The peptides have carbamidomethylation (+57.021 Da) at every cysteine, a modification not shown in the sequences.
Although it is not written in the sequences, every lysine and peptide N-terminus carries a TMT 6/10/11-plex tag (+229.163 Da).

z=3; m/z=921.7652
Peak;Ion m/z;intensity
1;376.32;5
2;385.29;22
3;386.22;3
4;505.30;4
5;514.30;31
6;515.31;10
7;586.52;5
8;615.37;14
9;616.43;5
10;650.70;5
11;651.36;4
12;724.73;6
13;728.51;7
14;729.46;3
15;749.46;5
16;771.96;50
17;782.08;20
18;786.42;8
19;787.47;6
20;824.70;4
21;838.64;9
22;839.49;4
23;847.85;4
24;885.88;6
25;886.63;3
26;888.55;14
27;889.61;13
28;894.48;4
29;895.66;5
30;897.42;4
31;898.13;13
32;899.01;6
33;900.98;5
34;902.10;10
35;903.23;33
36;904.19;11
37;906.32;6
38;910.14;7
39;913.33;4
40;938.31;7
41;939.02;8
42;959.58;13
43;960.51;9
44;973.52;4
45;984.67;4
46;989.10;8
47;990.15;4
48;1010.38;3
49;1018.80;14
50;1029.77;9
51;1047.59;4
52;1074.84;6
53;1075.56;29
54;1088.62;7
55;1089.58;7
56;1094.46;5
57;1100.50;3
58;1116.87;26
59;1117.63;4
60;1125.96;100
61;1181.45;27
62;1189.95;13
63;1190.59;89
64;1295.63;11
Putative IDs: {"HMDSQVEDEFDLEACLTEPLR": 0.99}
Calculated monoisotopic mass: 2762.2730 Da
Precursor error: +0.3 ppm
Cleavages seen: 8 of 20
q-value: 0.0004
Protein: Histone RNA hairpin-binding protein (SLBP, Q14493)
Position in protein: 244-264
Organism: Homo sapiens
Neutral mass: 2762.274 Da
Peak labels:
* 385.29 = y3+
* 386.22 = y3+ 13C
* 514.30 = y4+
* 515.31 = y4+ 13C
* 615.37 = y5+
* 616.43 = y5+ 13C
* 728.51 = y6+
* 729.46 = y6+ 13C
* 782.08 = b11++
* 838.64 = b12++
* 888.55 = y7+
* 903.23 = b13++
* 959.58 = y8+
* 960.51 = y8+ 13C
* 1018.80 = b15++
* 1088.62 = y9+
* 1125.96 = b17++
* 1189.95 = b18++ or y20-H2O++

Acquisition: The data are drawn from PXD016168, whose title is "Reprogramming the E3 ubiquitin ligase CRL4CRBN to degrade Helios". The material is from Homo sapiens. Conditions of this sample: run type: fraction series; strain: Jurkat; material: cells; health: T-cell acute lymphoblastic leukemia cell line; time: 4 hours; tmt channels: vehicle (DMSO) x3, ALV1 1 µM, ALV2 1 µM; fraction: 10. The protease here was trypsin. The instrument in this experiment was Orbitrap Fusion Lumos; ions were fragmented by CID. Low-resolution MS/MS; allow 0.5 m/z on fragment masses.